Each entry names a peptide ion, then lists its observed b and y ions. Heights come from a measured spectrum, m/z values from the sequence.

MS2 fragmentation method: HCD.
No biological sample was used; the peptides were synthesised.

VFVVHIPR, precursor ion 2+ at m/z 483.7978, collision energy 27
175.119 40 [y1]
247.144 999 [b2]
261.661 300 [y4(2+)]
272.172 300 [y2]
311.195 350 [y5(2+)]
346.213 500 [b3]
360.729 689 [y6(2+)]
385.256 300 [y3]
434.264 669 [y7(2+)]
445.281 50 [b4]
522.315 959 [y4]
582.340 100 [b5]
621.383 899 [y5]
695.424 90 [b6]
720.452 959 [y6]
867.520 120 [y7]

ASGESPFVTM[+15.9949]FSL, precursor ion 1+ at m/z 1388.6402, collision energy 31
345.140 110 [b4]
432.173 330 [b5]
513.238 180 [y4]
529.225 180 [b6]
614.285 430 [y5]
676.294 799 [b7]
713.354 100 [y6]
775.362 949 [b8]
860.422 90 [y7]
876.410 350 [b9]
957.475 999 [y8]
1023.445 240 [b10]
1044.507 110 [y9]
1170.514 160 [b11]

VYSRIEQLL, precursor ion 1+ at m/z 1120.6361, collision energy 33
263.139 310 [b2]
350.171 90 [b3]
506.272 629 [b4]
748.399 999 [b6]
876.457 260 [b7]
989.541 260 [b8]

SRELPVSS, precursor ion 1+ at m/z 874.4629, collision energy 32
244.140 190 [b2]
373.183 270 [b3]
389.203 999 [y4]
486.267 390 [b4]
502.287 140 [y5]
769.420 360 [b7]
787.431 839 [y7]

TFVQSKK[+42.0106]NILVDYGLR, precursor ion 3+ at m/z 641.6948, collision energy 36
175.119 220 [y1]
249.123 639 [b2]
345.224 80 [y3]
348.192 80 [b3]
488.267 30 [b8(2+)]
508.288 999 [y4]
544.809 20 [b9(2+)]
623.315 509 [y5]
680.901 50 [y11(2+)]
722.383 729 [y6]
724.417 120 [y12(2+)]
835.467 749 [y7]
837.981 30 [y14(2+)]
861.483 50 [b7]
948.551 150 [y8]
975.526 140 [b8]
1062.594 340 [y9]
1088.610 30 [b9]
1232.700 230 [y10]
1360.795 30 [y11]
1447.827 80 [y12]

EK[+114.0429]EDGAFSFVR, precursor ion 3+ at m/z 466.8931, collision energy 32
175.119 140 [y1]
211.132 10 [y3(2+)]
254.648 20 [y4(2+)]
274.187 150 [y2]
328.182 30 [y5(2+)]
372.188 40 [b2]
421.256 350 [y3]
501.230 30 [b3]
508.288 999 [y4]
616.257 20 [b4]
655.356 410 [y5]
673.279 50 [b5]
744.316 150 [b6]
783.415 10 [y7]
891.384 10 [b7]

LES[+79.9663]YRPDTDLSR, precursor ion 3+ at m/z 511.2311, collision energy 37
175.119 529 [y1]
243.134 250 [b2]
262.151 130 [y2]
375.235 959 [y3]
402.198 150 [y7(2+)]
480.249 110 [y8(2+)]
490.262 190 [y4]
561.781 360 [y9(2+)]
591.310 529 [y5]
706.337 120 [y6]
803.389 999 [y7]

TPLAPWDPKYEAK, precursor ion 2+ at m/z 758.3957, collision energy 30
147.113 140 [y1]
199.108 230 [b2]
218.150 160 [y2]
312.192 519 [b3]
383.229 729 [b4]
510.256 80 [y4]
567.285 300 [y9(2+)]
602.803 120 [y10(2+)]
707.872 120 [y12(2+)]
735.404 889 [y6]
781.388 120 [b7]
850.430 60 [y7]
1036.510 140 [y8]
1133.563 999 [y9]
1204.600 210 [y10]
1317.684 80 [y11]

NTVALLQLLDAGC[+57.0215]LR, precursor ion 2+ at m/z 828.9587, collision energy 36
175.119 190 [y1]
216.098 410 [b2]
288.203 80 [y2]
315.166 360 [b3]
386.203 360 [b4]
448.234 60 [y3]
499.287 130 [b5]
505.255 160 [y4]
576.292 999 [y5]
612.372 60 [b6]
691.319 310 [y6]
804.403 440 [y7]
917.487 440 [y8]
1045.546 569 [y9]
1158.630 569 [y10]
1271.714 300 [y11]
1342.751 360 [y12]
1441.820 50 [y13]

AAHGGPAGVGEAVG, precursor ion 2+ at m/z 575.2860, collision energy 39
175.108 569 [y2]
246.145 60 [y3]
280.140 230 [b3]
310.151 90 [b8(2+)]
337.162 160 [b4]
359.685 270 [b9(2+)]
388.196 340 [b10(2+)]
394.183 340 [b5]
452.717 200 [b11(2+)]
488.236 30 [b12(2+)]
491.236 50 [b6]
562.273 280 [b7]
588.299 10 [y7]
619.295 999 [b8]
718.363 929 [b9]
775.385 649 [b10]
904.427 639 [b11]
975.464 519 [b12]

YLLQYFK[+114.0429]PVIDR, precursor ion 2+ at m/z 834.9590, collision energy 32
175.119 210 [y1]
277.155 679 [b2]
290.146 70 [y2]
390.239 130 [b3]
403.230 70 [y3]
421.248 50 [y6(2+)]
494.782 40 [y7(2+)]
502.298 20 [y4]
518.297 80 [b4]
576.314 50 [y8(2+)]
599.351 979 [y5]
640.343 30 [y9(2+)]
681.361 60 [b5]
696.885 40 [y10(2+)]
828.429 20 [b6]
841.489 420 [y6]
988.557 789 [y7]
1070.567 30 [b7]
1151.621 999 [y8]
1279.679 480 [y9]
1392.763 260 [y10]

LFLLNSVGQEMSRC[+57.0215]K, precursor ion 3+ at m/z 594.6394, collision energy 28
147.113 10 [y1]
261.160 410 [b2]
307.143 20 [y2]
374.244 120 [b3]
463.245 10 [y3]
498.223 40 [y8(2+)]
547.758 50 [y9(2+)]
550.277 30 [y4]
591.274 120 [y10(2+)]
648.295 410 [y11(2+)]
681.317 30 [y5]
704.837 549 [y12(2+)]
761.379 999 [y13(2+)]
810.360 30 [y6]
834.913 210 [y14(2+)]
938.418 20 [y7]
995.440 100 [y8]
1094.508 20 [y9]
1181.540 10 [y10]
1295.583 20 [y11]